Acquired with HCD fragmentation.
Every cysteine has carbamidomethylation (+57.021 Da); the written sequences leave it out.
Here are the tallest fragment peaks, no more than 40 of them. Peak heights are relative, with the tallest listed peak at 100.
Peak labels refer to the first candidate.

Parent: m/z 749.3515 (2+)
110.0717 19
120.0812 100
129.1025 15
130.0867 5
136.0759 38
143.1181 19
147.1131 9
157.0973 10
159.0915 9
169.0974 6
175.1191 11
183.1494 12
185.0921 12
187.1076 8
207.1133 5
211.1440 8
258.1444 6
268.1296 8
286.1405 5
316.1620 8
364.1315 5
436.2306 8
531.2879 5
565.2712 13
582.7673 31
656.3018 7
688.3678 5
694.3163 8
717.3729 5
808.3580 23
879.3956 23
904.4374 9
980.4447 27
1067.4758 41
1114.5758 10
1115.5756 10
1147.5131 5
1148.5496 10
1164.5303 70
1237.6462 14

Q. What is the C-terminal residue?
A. Arginine [R].

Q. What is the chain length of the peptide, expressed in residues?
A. 13 residues.

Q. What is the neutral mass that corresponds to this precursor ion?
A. 1496.688 Da, calculated as (m/z − 1.00728) × 2.

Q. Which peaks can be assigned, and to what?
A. 175.1191 (y1), 436.2306 (y3), 565.2712 (y4), 694.3163 (y5), 808.3580 (y6), 879.3956 (y7), 980.4447 (y8), 1067.4758 (y9), 1164.5303 (y10), 582.7673 (y10 2+), 656.3018 (y11 2+), 187.1076 (b2), 169.0974 (b2-H2O), 316.1620 (b3-H2O), 157.0973 (PS-CO internal), 185.0921 (PS internal), 268.1296 (PST-H2O internal), 286.1405 (PST internal), 120.0812 (imm(F))

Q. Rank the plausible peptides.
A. {"VSFPSTANEENFR": "near certain"}

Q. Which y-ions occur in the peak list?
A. y1, y3, y4, y5, y6, y7, y8, y9, y10 and y11.

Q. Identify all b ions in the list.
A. b2.